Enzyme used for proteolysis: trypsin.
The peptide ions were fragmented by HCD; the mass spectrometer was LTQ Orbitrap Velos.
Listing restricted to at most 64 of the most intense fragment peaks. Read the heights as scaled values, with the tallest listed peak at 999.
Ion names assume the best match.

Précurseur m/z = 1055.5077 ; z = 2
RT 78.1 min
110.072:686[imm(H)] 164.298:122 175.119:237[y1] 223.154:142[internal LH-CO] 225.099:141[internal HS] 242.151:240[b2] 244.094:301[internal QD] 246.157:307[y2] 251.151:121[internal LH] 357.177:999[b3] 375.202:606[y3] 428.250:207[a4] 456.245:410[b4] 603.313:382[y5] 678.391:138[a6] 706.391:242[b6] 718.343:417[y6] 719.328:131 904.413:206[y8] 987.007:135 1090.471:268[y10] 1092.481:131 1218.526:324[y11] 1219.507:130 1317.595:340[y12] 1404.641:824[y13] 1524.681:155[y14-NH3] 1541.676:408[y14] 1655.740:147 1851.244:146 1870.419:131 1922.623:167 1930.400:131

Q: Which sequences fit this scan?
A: LQDVLHSVQGEADDLDEAR (99%)